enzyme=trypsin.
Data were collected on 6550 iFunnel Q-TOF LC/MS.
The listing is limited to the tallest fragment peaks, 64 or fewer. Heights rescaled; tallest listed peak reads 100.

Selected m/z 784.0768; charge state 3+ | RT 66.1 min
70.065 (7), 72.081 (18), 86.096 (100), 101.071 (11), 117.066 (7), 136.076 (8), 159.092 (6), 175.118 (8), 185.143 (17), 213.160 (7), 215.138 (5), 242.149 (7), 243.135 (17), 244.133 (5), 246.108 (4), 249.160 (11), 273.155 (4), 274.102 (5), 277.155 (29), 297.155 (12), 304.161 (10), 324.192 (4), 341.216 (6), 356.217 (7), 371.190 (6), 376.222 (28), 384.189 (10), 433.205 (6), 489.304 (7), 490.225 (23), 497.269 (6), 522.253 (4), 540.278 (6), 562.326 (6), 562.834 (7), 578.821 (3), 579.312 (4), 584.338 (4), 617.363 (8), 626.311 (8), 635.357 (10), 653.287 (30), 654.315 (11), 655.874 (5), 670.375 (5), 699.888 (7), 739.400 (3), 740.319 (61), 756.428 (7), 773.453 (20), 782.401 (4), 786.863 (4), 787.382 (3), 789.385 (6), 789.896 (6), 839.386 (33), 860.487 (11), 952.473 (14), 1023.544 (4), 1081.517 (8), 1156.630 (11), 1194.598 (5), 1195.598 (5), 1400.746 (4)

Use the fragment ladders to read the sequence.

The neutral mass is 2349.209 Da for the 3+ precursor at m/z 784.0768.

y series from the C-terminal end, starting value H2O + H+ (19.018):
y1 175.118: +156.100 = R
y2 304.161: +129.043 = E
y3 433.205: +129.044 = E
y4 490.225: +57.020 = G
y5 653.287: +163.062 = Y
y6 740.319: +87.032 = S
y7 839.386: +99.067 = V
y8 952.473: +113.087 = L/I
y9 1081.517: +129.044 = E
y10 1194.598: +113.081 = L/I
Going from the last y ion to the whole peptide (MH+): 1155.62 = residues left unassigned

b series, read from the N-terminus, beginning at a proton (1.007):
b2 277.155: +276.148 = tentatively L/I + Y, order unknown
b3 376.222: +99.067 = V
b4 489.304: +113.082 = L/I
b5 617.363: +128.059 = Q
b 773.453: +156.090 = tentatively R, or G + V, order unknown
b 860.487: +87.034 = S
b 1156.630: +296.143 = residues left unassigned

These singly charged ions give only part of the sequence: {276.148}VLQ{156.090}S{296.143}LELVSYGEER. L = Leu or Ile.

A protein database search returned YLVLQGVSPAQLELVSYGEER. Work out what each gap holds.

276.148 Da is YL, whose residues add up to 276.147.
156.090 Da is GV, whose residues add up to 156.090.
296.143 Da is PAQ, whose residues add up to 296.148.
Its calculated mass is 2349.222 Da, and the precursor gives 2349.209.

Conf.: firm, 99%
Fragment ions: immonium P = 70.065; immonium V = 72.081; immonium L/I = 86.096; immonium Q = 101.071; immonium Y = 136.076; y(1) = 175.118; int(LV) = 213.160; int(LE-28) = 215.138; int(LQ) = 242.149; int(LE) = 243.135; a(2) = 249.160; b(2) = 277.155; int(PAQ) = 297.155; y(2) = 304.161; int(VLQ) = 341.216; int(LEL) = 356.217; int(QLE) = 371.190; b(3) = 376.222; int(SPAQ) = 384.189; y(3) = 433.205; b(4) = 489.304; y(4) = 490.225; b(5) = 617.363; y(5) = 653.287; y(6) = 740.319; b(7)-17 = 756.428; b(7) = 773.453; y(14)^2 = 789.385; y(7) = 839.386; b(8) = 860.487; y(8) = 952.473; y(9) = 1081.517; b(11) = 1156.630; y(10) = 1194.598; y(10) 13C = 1195.598